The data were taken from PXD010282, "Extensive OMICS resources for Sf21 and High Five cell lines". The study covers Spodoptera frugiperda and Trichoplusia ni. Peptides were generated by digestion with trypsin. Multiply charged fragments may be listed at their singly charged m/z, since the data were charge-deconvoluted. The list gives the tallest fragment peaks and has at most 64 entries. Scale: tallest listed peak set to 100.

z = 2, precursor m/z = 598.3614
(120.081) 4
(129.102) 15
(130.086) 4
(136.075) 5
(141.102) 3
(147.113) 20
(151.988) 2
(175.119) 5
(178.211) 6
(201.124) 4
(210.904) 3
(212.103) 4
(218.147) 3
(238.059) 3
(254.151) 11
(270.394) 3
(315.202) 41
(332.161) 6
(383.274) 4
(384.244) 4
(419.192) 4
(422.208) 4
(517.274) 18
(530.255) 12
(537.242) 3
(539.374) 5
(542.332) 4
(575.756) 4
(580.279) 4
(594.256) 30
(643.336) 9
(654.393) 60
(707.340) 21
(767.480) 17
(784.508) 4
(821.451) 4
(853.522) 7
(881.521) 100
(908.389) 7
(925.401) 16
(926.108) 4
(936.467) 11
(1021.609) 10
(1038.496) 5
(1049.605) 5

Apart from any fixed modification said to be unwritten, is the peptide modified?
Nope.

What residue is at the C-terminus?
K = lysine.

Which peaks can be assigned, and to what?
147.113 y1 +K, 218.147 y2 +A, 315.202 y3 +P, 542.332 y5 +IN, 383.274 b3 +RII, 539.374 b5 +GV, 654.393 b6 +D, 767.480 b7 +I, 384.244 b7++, 881.521 b8 +N, 1049.605 b10 +PA, 129.102 y1-H2O, 130.086 y1-NH3, 201.124 y2-NH3, 1021.609 y10-H2O, 853.522 a8, 212.103 internal NP

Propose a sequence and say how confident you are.
RIIGVDINPAK (99%)

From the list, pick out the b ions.
b3, b5, b6, b7, b8 and b10.